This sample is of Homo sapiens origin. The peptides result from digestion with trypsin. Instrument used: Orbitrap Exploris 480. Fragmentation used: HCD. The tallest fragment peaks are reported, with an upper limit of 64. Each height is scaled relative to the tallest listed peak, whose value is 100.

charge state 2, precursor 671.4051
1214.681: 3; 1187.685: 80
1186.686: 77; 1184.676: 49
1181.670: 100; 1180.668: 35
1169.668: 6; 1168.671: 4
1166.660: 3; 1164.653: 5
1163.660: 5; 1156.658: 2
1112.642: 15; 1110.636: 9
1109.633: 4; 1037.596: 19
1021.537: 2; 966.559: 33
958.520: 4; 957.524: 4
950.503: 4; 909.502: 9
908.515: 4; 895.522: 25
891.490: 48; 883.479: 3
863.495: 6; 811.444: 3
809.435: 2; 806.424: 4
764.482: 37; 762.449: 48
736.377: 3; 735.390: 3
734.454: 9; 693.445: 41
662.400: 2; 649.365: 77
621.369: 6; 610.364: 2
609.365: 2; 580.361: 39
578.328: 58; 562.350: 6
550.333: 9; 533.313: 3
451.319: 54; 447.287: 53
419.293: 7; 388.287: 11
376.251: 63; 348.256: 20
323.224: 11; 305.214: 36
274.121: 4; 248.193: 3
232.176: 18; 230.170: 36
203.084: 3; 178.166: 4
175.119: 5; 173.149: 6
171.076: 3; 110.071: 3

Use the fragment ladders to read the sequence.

For the precursor at m/z 671.4051 in charge state 2+, the neutral mass is 1340.796 Da.

From the C-terminus, the y series, with water plus one proton (19.018) as its origin:
y1 451.319: +432.301 = K(+304.21)
y2 580.361: +129.042 = E
y3 693.445: +113.084 = L/I
y4 764.482: +71.037 = A
y5 895.522: +131.040 = M
y6 966.559: +71.037 = A
End of the y ladder to MH+: 375.24 = A with the terminal +304.21

Beginning at a proton (1.007), read the b ions from the N-terminus:
b1 376.251: +375.244 = A with the terminal +304.21
b2 447.287: +71.036 = A
b3 578.328: +131.041 = M
b4 649.365: +71.037 = A
b5 762.449: +113.084 = L/I
b6 891.490: +129.041 = E
What is left from the last b ion to MH+ less water: 432.30 = K(+304.21)

Matched to (tmtpro)-AAMALEK(tmtpro), 1340.798 Da calc. The ladders do not distinguish L from I.

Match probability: 99%
Fragment assignments:
203.084	int AM
274.121	int AMA
305.214	whole tag
348.256	a1
376.251	b1
419.293	a2
447.287	b2
451.319	y1
550.333	a3
562.350	y2-H2O
578.328	b3
580.361	y2
621.369	a4
649.365	b4
662.400	precursor-H2O²⁺
693.445	y3
734.454	a5
762.449	b5
764.482	y4
863.495	a6
891.490	b6
895.522	y5
966.559	y6